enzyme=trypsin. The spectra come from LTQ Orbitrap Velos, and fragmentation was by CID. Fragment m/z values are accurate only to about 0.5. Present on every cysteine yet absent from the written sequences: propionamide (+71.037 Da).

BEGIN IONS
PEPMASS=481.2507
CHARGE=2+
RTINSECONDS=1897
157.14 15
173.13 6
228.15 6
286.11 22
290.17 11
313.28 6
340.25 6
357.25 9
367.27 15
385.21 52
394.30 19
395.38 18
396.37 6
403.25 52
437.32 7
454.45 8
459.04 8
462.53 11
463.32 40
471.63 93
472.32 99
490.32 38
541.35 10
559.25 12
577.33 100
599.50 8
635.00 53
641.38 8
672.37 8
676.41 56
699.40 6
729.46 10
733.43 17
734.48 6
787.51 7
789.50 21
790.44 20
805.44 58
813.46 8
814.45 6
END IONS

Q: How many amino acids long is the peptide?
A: 9 residues long.

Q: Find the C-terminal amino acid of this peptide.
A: Arginine (R).

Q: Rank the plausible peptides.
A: GVEVSSLDR
Match confidence: secure, 99%

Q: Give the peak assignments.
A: b2 157.14; b3 286.11; y2 290.17; a4 357.25; b4-H2O 367.27; b4 385.21; y7-H2O 2+ 394.30; y3 403.25; y4 490.32; b6-H2O 541.35; b6 559.25; y5 577.33; b7 672.37; y6 676.41; y7 805.44

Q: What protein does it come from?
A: V-type ATP synthase alpha chain (atpA, Q184E7), residues 105 to 113.

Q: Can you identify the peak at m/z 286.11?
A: At m/z 286.11 the ion is b3, which denotes the first 3 residues (GVE), charge 1+.

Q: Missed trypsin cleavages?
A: The peptide contains none.